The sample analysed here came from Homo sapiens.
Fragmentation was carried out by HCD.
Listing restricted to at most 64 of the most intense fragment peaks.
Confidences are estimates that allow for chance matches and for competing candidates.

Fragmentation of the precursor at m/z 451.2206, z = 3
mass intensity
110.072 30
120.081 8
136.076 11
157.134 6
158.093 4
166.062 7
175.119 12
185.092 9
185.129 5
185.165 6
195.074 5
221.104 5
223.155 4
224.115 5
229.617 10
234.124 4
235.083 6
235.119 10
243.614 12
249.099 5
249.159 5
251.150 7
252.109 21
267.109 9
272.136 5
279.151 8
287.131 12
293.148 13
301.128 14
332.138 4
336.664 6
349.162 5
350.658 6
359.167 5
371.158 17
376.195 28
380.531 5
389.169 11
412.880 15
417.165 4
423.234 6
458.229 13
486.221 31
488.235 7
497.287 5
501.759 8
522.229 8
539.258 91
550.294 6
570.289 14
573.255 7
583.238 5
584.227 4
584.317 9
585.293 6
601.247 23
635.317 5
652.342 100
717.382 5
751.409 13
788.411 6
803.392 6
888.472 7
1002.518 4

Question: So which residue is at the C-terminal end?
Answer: Arginine (R).

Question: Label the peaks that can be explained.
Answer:
y1	175.12
y3	376.20
y4	539.26
y5	652.34
y6	751.41
y7	888.47
y8	1002.52
y8^2+	501.76
y9^2+	570.29
y9^3+	380.53
y10^3+	412.88
b5	601.25
b5^2+	301.13
b6^2+	350.66
y1-NH3	158.09
y2-NH3	272.14
y3-NH3	359.17
y4-NH3	522.23
y5-NH3	635.32
b2-H2O	195.07
b3-H2O	332.14
b5-H2O	583.24
b5-NH3	584.23
a2	185.09
a5	573.26
internal-HN-CO	224.12
internal-PH	235.12
internal-HN	252.11
internal-PHN	349.16
internal-HNH	389.17
internal-PHNH	486.22
internal-HNHV	488.24
internal-PHNHV	585.29
imm. H	110.07
imm. Y	136.08

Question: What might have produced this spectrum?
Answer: DPHNHVLYSNR, very strong